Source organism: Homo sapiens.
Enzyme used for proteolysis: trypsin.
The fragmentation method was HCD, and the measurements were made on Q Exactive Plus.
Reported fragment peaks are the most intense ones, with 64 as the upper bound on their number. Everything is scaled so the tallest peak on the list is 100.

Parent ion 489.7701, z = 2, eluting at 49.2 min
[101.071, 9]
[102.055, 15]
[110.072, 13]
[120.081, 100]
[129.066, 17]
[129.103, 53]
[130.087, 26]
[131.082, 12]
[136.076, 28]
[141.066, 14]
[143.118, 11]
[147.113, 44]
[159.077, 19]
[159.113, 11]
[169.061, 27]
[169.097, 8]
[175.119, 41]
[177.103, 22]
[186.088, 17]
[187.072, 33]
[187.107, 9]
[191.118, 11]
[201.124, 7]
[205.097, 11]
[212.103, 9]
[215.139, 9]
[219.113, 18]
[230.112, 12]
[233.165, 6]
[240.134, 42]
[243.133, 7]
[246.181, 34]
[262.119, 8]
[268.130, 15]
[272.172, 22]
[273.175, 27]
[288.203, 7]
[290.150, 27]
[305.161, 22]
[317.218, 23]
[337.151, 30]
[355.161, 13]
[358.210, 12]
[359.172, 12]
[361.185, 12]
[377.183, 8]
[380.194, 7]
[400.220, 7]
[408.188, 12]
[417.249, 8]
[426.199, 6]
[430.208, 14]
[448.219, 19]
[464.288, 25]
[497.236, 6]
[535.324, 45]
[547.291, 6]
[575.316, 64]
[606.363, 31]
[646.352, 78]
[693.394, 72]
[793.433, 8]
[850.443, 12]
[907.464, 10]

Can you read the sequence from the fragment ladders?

The precursor, m/z 489.7701 with charge state 2+, has neutral mass 977.526 Da.

The y ladder begins at 19.018 (water plus a proton) and is read from the C-terminus:
y1 147.113: +128.095 = K
y2 246.181: +99.068 = V
y3 317.218: +71.037 = A
y4 464.288: +147.070 = F
y5 535.324: +71.036 = A
y6 606.363: +71.039 = A
y7 693.394: +87.031 = S
Spacing between the final y ion and MH+: 285.14 = a gap that could be E + R, or V + W

What the steps support is [285.14]SAAFAVK; they leave the rest open.

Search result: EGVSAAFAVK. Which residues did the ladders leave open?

285.14 Da is EGV, whose residues add up to 285.132.
Calculated mass 977.518 Da; observed 977.526 Da.

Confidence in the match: 99%
What each peak is: 147.11 = y1, 246.18 = y2, 317.22 = y3, 464.29 = y4, 535.32 = y5, 606.36 = y6, 693.39 = y7, 187.07 = b2, 129.10 = y1-H2O, 130.09 = y1-NH3, 169.06 = b2-H2O, 268.13 = b3-H2O, 355.16 = b4-H2O, 426.20 = b5-H2O, 497.24 = b6-H2O, 102.06 = a1, 159.08 = a2, 212.10 = int SAA-H2O, 230.11 = int SAA, 290.15 = int AAF, 361.19 = int AAFA, 377.18 = int SAAF, 120.08 = F immonium